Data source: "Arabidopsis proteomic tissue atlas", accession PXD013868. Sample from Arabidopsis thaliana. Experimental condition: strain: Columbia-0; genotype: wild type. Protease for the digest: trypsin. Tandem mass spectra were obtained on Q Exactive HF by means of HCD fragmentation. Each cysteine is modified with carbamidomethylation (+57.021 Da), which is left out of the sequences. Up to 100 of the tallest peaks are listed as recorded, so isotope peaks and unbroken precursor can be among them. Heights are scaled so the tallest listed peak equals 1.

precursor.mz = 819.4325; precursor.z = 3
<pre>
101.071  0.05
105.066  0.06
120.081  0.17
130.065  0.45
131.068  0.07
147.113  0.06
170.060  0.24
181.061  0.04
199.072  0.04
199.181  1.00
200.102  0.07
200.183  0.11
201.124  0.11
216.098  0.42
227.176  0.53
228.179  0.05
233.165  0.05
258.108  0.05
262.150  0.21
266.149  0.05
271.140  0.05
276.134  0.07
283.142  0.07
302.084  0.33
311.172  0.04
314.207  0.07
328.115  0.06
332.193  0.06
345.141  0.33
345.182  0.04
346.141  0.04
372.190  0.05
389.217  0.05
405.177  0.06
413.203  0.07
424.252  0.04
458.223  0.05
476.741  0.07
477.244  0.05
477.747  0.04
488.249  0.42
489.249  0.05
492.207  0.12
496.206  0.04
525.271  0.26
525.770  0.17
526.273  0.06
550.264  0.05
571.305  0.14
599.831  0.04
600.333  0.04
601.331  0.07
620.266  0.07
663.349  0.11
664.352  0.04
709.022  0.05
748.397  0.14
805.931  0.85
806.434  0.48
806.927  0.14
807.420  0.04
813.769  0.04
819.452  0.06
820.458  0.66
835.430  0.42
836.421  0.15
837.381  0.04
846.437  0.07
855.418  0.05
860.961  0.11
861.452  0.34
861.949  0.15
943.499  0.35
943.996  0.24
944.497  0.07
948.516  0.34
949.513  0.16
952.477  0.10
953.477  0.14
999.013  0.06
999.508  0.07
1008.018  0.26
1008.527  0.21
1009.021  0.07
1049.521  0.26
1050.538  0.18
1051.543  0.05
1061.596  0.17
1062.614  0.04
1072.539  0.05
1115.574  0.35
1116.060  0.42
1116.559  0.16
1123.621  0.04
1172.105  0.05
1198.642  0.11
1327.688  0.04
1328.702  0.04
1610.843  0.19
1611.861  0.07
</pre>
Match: LLSQEFQPSVEHLISFLPESR (0.99)
Modifications: none
Calculated mass: 2455.2747 Da
Error: +0.4 ppm
Intensity explained: 63%
Cleavages seen: 16 of 20
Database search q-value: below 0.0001
Observed mass: 2455.276 Da
Ion assignments:
ion	m/z
y2	262.150
y4	488.249
y5	601.331
y6	748.397
y7	835.430
y8	948.516
y9	1061.596
y10	1198.642
y10²⁺	599.831
y11	1327.688
y14	1610.843
y14²⁺	805.931
y17²⁺	1008.018
y19²⁺	1115.574
y20²⁺	1172.105
b2	227.176
b3	314.207
b5	571.305
b7	846.437
b8	943.499
y15-H2O²⁺	860.961
y15-NH3²⁺	861.452
y17-H2O²⁺	999.013
b4-H2O	424.252
a2	199.181
precursor-NH3³⁺	813.769
internal-LS	201.124
internal-SQ	216.098
internal-QE	258.108
internal-FQ	276.134
internal-SQE	345.141
internal-QEF	405.177
internal-PSVE	413.203
internal-LSQE	458.223
internal-SQEF	492.207
internal-PSVEH	550.264
internal-PSVEHL	663.349
imm(Q)	101.071
imm(F)	120.081
a2 isotope	200.183
b2 isotope	228.179
internal-SQE isotope	346.141
y4 isotope	489.249
y10²⁺ isotope	600.333
internal-PSVEHL isotope	664.352
y14²⁺ isotope	806.434
y15-NH3²⁺ isotope	861.949
b8 isotope	944.497
y8 isotope	949.513
y17-H2O²⁺ isotope	999.508
y17²⁺ isotope	1008.527
y17²⁺ 2nd isotope	1009.021
y11 isotope	1328.702